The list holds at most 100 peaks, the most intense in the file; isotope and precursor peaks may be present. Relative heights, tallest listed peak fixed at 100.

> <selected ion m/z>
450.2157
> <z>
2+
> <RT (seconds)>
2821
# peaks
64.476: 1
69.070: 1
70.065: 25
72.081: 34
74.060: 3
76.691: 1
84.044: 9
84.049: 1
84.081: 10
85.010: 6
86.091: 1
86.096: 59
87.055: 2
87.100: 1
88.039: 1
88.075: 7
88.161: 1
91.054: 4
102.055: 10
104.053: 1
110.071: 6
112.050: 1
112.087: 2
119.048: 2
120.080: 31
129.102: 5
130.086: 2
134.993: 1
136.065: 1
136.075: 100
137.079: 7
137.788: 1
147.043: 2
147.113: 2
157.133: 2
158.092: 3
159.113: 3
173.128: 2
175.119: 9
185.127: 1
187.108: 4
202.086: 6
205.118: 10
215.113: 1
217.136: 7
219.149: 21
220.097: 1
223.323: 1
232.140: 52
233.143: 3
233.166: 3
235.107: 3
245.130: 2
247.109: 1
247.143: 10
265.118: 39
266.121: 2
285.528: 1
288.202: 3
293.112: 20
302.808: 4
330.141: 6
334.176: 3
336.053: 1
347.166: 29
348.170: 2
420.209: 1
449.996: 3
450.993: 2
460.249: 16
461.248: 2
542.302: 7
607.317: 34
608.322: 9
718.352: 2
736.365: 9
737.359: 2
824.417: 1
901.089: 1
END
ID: YEFLN[Deamidated]GR
Reliability: 0.99
Chemical formula: C41H58N10O13; Calculated mass: 898.4185 Da; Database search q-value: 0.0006; Source protein: Plasminogen (PLG, P00747); Protein positions: 732-738; Species: Homo sapiens
Ions assigned: 84.044 Imm-E-H2O, 86.096 Imm-L/I, 87.100 Imm-L/I iso1, 102.055 Imm-E, 112.087 Imm-R-NH3, 120.080 Imm-F, 136.075 Imm-Y, 137.079 Imm-Y iso1, 158.092 y1-NH3, 175.119 y1, 215.113 y2-NH3, 232.140 y2, 233.143 y2 iso1, 265.118 a2, 266.121 a2 iso1, 293.112 b2, 330.141 y3-NH3, 347.166 y3, 348.170 y3 iso1, 460.249 y4, 607.317 y5, 608.322 y5 iso1, 718.352 y6-H2O, 736.365 y6

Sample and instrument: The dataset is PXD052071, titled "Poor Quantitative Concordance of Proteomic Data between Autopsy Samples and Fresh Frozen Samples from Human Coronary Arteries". The sample analysed here came from Homo sapiens. The sample: material: left anterior descending coronary artery, proximal segment. The peptides result from digestion with trypsin. Acquired on Q Exactive HF with HCD.